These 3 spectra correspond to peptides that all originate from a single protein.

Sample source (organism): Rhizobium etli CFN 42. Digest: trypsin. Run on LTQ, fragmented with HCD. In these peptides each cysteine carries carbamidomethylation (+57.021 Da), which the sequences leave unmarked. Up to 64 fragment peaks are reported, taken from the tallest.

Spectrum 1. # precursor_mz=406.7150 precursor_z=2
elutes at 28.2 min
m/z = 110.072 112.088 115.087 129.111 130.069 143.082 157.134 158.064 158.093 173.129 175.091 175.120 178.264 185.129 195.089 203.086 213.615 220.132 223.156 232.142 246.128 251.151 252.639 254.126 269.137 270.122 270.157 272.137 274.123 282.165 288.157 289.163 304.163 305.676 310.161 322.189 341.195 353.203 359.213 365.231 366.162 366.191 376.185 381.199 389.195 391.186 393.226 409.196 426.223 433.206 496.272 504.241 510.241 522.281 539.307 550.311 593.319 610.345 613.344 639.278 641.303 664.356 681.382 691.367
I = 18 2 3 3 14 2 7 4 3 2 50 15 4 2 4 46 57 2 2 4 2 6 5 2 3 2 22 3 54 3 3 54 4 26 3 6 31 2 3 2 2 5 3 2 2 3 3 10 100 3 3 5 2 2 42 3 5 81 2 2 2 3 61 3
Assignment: MAALHGGR, probability 99%
Annotated peaks:
- H immonium, 110.072
- R-NH3 immonium, 112.088
- internal AA-CO, 115.087
- internal AA, 143.082
- internal AL-CO, 157.134
- y1-NH3, 158.093
- a2, 175.091
- y1, 175.120
- internal AL, 185.129
- internal HG, 195.089
- b2, 203.086
- y4²⁺, 213.615
- internal LH-CO, 223.156
- y2, 232.142
- a3, 246.128
- internal LH, 251.151
- y5²⁺, 270.157
- y3-NH3, 272.137
- b3, 274.123
- y3, 289.163
- y6²⁺, 305.676
- internal ALH, 322.189
- y7²⁺, 341.195
- internal AALH, 393.226
- y4-NH3, 409.196
- y4, 426.223
- y5-NH3, 522.281
- y5, 539.307
- y6-NH3, 593.319
- y6, 610.345
- y7-NH3, 664.356
- y7, 681.382

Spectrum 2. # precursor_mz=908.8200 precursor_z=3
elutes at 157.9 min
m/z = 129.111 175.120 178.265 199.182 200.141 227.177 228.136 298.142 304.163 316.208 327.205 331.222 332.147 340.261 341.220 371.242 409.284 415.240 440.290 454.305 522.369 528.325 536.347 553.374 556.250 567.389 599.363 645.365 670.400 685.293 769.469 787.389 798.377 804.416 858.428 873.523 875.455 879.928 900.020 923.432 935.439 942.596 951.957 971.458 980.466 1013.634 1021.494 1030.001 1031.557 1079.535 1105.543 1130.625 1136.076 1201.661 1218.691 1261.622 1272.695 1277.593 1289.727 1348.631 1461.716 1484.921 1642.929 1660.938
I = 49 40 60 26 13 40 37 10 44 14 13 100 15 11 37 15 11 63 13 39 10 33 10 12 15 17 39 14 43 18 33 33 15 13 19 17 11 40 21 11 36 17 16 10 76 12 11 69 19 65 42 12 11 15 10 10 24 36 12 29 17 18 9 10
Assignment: LLLNIVVGGSPAELAGDGIHLEHDER, probability 99%
Annotated peaks:
- y1, 175.120
- a2, 199.182
- internal LN-CO, 200.141
- b2, 227.177
- internal LN, 228.136
- internal PAE, 298.142
- y2, 304.163
- internal NIV, 327.205
- b3, 340.261
- internal LLN, 341.220
- internal LNIV, 440.290
- b4, 454.305
- y4, 556.250
- b5, 567.389
- y5, 685.293
- y6, 798.377
- y16²⁺, 879.928
- y7, 935.439
- y18²⁺, 951.957
- y19-H2O²⁺, 971.458
- y19²⁺, 980.466
- y20-NH3²⁺, 1021.494
- y20²⁺, 1030.001
- y21²⁺, 1079.535
- y9, 1105.543
- y22²⁺, 1136.076
- y11, 1277.593
- y12, 1348.631
- y13, 1461.716

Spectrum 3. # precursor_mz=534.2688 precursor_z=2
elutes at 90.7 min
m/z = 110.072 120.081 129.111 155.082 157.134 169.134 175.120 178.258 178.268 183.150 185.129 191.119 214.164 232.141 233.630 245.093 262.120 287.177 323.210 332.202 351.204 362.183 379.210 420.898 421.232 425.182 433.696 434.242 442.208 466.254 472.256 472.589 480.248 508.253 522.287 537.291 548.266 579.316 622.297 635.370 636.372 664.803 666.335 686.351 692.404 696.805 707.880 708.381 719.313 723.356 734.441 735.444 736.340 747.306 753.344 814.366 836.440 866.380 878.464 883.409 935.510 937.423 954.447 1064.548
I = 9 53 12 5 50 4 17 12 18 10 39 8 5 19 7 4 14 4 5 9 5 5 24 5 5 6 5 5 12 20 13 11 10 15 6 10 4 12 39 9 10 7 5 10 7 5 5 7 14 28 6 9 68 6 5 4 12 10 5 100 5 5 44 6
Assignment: LAFNNEFGR, probability 99%
Annotated peaks:
- F immonium, 120.081
- a2, 157.134
- y1, 175.120
- b2, 185.129
- y2, 232.141
- internal FN, 262.120
- b3, 332.202
- y3-NH3, 362.183
- y3, 379.210
- y7-NH3²⁺, 433.696
- y7²⁺, 442.208
- y4, 508.253
- y5, 622.297
- y6-NH3, 719.313
- y6, 736.340
- y7-NH3, 866.380
- y7, 883.409
- y8-NH3, 937.423
- y8, 954.447

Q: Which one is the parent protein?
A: Alkanesulfonate monooxygenase (ssuD, Q2K7H6).

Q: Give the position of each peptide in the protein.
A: LLLNIVVGGSPAELAGDGIHLEHDER (108-133), MAALHGGR (279-286), LAFNNEFGR (364-372).

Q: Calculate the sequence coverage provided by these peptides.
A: Coverage = 43/391 residues = 11%.